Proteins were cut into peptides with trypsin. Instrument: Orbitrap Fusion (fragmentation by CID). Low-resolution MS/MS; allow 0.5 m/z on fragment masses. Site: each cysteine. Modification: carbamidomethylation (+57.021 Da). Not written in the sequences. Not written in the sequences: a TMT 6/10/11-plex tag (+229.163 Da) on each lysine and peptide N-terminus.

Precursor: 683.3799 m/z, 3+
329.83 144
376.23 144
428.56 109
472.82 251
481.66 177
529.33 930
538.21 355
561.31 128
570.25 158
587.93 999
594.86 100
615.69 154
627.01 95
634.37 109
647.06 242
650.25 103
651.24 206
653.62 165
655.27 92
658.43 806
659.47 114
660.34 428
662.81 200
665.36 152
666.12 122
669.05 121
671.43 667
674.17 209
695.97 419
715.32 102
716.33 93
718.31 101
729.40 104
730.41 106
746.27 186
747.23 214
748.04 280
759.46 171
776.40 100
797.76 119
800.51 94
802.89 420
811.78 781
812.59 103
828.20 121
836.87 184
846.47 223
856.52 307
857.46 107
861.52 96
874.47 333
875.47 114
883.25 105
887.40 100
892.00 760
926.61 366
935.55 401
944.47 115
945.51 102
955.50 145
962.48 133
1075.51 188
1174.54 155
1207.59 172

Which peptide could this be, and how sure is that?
{"AATQEMTLVDTPNAK": 0.99}

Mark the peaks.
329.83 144 y4++
376.23 144 y1
428.56 109 ?
472.82 251 b7-H2O++
481.66 177 b7++
529.33 930 b8-H2O++
538.21 355 b8++
561.31 128 y3
570.25 158 ?
587.93 999 b9++
594.86 100 ?
615.69 154 ?
627.01 95 ?
634.37 109 ?
647.06 242 ?
650.25 103 ?
651.24 206 ?
653.62 165 ?
655.27 92 ?
658.43 806 y4
659.47 114 y4 13C
660.34 428 y10++
662.81 200 ?
665.36 152 ?
666.12 122 ?
669.05 121 ?
671.43 667 ?
674.17 209 ?
695.97 419 b11++
715.32 102 ?
716.33 93 ?
718.31 101 ?
729.40 104 ?
730.41 106 b5
746.27 186 ?
747.23 214 ?
748.04 280 ?
759.46 171 y5
776.40 100 ?
797.76 119 ?
800.51 94 ?
802.89 420 ?
811.78 781 ?
812.59 103 ?
828.20 121 ?
836.87 184 b14++
846.47 223 ?
856.52 307 ?
857.46 107 ?
861.52 96 b6
874.47 333 y6
875.47 114 y6 13C
883.25 105 ?
887.40 100 ?
892.00 760 ?
926.61 366 ?
935.55 401 ?
944.47 115 ?
945.51 102 ?
955.50 145 ?
962.48 133 b7
1075.51 188 b8
1174.54 155 b9
1207.59 172 ?

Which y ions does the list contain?
y1, y3, y4, y5, y6 and y10.

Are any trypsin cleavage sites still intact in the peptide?
Missed cleavages: none.